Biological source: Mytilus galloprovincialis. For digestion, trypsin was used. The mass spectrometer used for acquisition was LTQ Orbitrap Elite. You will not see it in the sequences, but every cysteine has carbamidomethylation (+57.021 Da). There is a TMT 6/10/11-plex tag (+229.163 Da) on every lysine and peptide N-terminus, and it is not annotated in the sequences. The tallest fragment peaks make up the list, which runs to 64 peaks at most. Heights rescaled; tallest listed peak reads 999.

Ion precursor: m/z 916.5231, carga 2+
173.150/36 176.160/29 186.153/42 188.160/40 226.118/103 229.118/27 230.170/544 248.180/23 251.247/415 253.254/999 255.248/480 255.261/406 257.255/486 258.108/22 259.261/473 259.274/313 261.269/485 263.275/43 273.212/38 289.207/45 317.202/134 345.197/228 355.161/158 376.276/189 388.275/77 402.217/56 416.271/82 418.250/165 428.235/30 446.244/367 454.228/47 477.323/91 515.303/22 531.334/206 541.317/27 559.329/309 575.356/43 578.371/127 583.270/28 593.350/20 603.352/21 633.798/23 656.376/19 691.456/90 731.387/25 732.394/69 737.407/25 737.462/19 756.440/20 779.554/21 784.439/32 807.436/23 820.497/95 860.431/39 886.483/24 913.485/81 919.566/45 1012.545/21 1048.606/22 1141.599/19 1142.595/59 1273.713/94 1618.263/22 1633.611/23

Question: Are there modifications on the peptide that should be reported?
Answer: Modifications to report: none.

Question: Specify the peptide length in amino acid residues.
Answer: The peptide is 12 residues long.

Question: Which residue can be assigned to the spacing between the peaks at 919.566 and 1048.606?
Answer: The observed gap, 129.040, agrees with the residue mass of glutamate (E), 129.043.

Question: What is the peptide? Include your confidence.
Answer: DTLPQEVELTTK
Chance of being right: 0.99

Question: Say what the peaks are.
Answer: 230.170 intact tag, 317.202 a1, 345.197 b1, 355.161 internal PQE, 376.276 y1, 418.250 a2, 428.235 b2-H2O, 446.244 b2, 454.228 internal PQEV, 477.323 y2, 531.334 a3, 541.317 b3-H2O, 559.329 b3, 578.371 y3, 583.270 internal PQEVE, 656.376 b4, 691.456 y4, 756.440 a5, 784.439 b5, 820.497 y5, 913.485 b6, 919.566 y6, 1012.545 b7, 1048.606 y7, 1141.599 b8, 1273.713 y9

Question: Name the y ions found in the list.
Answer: y1, y2, y3, y4, y5, y6, y7 and y9.

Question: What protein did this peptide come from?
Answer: Uncharacterized protein (MGAL_10B032993, A0A8B6FF49), residues 39 to 50.